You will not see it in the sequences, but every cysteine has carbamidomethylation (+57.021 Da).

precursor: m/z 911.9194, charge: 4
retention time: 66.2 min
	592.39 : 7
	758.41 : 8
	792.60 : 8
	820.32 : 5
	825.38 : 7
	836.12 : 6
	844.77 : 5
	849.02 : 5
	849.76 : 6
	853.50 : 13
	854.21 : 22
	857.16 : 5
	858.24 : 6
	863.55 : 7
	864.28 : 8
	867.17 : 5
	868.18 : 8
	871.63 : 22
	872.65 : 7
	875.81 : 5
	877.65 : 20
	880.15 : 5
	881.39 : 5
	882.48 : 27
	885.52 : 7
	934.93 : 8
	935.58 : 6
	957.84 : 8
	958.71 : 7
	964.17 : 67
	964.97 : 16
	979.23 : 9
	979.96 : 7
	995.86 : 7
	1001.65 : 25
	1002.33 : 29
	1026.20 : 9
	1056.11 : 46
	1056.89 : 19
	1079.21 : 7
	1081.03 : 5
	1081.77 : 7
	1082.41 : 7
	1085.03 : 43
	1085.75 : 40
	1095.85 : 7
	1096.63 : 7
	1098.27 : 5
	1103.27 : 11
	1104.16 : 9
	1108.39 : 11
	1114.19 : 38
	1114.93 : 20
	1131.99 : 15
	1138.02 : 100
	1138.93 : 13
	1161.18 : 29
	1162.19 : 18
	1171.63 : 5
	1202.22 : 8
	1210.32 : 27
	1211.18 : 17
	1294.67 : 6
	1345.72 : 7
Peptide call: YAASSYLSLTDSDWKSKGSYSCEVTHEGSTVTK
How sure: firm
Competing matches: none
PTMs: only the fixed ones
Formula: C157H238N40O58S
Error: -3.8 ppm
Bond coverage: 10 of 32
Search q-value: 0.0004
Neutral mass: 3643.648 Da
Ions assigned: y6 = 592.39, y16 2+ = 871.63, y17 2+ = 935.58, y18 2+ = 979.23, y26 3+ = 964.17, y27 3+ = 1001.65, y28 3+ = 1056.11, y29 3+ = 1085.03, y30 3+ = 1114.19, y31 3+ = 1138.02

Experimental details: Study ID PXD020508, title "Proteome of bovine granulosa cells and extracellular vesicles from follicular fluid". The sample was taken from Bos taurus. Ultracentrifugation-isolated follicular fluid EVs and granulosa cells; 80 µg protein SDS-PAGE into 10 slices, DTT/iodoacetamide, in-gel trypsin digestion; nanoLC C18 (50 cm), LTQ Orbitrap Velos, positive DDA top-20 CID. Experimental condition: material: follicular fluid extracellular vesicles; setting: small antral follicles 3-6 mm; extract: SDS-PAGE 10 bands, in-gel trypsin digest. Digestion: trypsin. The measurements were made on LTQ Orbitrap Velos. Fragment m/z values are accurate only to about 0.5.